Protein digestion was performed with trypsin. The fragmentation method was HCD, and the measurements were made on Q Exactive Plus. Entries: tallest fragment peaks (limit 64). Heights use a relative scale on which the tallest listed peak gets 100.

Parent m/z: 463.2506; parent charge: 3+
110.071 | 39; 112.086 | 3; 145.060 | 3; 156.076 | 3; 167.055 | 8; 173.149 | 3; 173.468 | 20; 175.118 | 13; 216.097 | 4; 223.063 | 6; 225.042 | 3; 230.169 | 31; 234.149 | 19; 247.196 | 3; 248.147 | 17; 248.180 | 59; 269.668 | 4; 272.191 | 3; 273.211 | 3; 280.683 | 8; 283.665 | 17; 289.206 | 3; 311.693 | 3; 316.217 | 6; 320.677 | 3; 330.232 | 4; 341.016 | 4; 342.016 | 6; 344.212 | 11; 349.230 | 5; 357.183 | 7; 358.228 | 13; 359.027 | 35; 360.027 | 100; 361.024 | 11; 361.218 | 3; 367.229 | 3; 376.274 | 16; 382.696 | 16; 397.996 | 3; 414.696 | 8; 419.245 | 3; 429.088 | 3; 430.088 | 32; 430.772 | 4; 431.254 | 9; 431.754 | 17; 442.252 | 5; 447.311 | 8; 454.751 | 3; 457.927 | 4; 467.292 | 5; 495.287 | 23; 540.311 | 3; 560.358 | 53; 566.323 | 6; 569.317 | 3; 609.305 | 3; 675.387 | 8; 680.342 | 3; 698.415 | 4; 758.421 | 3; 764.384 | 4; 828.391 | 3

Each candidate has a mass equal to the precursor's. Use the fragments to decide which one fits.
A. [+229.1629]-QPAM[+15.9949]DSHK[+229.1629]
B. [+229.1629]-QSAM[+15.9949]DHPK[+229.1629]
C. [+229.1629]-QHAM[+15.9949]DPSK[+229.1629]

C, namely [+229.1629]-QHAM[+15.9949]DPSK[+229.1629]. b and y ions matched to peaks: 2 for A, 2 for B and 12 for C.

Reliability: 0.99
Peak annotations: {"y3": 560.358, "Imm-H": 110.071, "cleaved tag": 230.169, "b2": 495.287, "b2++": 248.147, "b3++": 283.665, "y1": 376.274, "b1": 358.228, "y4": 675.387, "b5++": 414.696, "y3++": 280.683, "b4++": 357.183, "b3": 566.323, "a2": 467.292, "b5-CH4SO": 764.384, "a1": 330.232, "b5": 828.391, "y5-CH4SO": 758.421}